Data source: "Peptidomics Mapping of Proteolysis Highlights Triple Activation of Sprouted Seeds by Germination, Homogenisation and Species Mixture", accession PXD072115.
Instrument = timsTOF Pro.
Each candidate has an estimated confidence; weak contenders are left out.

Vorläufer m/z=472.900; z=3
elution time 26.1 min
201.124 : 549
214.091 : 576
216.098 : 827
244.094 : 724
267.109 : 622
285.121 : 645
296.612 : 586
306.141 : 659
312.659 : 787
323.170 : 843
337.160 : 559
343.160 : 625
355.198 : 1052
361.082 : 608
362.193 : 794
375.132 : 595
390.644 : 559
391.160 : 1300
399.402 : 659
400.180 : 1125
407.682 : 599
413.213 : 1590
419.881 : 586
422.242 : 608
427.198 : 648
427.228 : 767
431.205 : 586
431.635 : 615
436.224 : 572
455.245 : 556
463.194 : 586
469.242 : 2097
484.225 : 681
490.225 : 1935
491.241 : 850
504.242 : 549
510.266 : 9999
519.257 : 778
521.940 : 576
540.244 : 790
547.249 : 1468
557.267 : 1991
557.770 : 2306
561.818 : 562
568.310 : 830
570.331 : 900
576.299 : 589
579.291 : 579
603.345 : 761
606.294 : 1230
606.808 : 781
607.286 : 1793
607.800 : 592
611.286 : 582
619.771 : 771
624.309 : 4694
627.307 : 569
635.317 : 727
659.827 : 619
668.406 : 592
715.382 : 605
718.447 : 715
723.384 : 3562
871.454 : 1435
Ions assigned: 285.12 [y2 +EH], 413.21 [y3 +K], 510.27 [y4 +P], 624.31 [y5 +N], 312.66 [y5^2], 723.38 [y6 +V], 362.19 [y6^2], 557.27 [y9^2 +NEF], 606.81 [y10^2 +V], 635.32 [y11^2 +G], 547.25 [b5], 267.11 [y2-H2O], 606.29 [y5-H2O], 607.29 [y5-NH3], 491.24 [y8-H2O^2], 519.26 [a5], 216.10 [internal NE-CO], 244.09 [internal NE], 343.16 [internal VNE], 355.20 [internal PKE], 391.16 [internal NEF], 400.18 [internal GVNE], 469.24 [internal NPKE], 557.77 [y9^2 iso1]
ID: FGVNEFVNPKEH [99%]
Theoretical neutral mass: 1415.6834 Da
Explained intensity: 61%
Cleavages seen: 9 of 11
Residues whose order the peaks leave open: N4-E5, E11-H12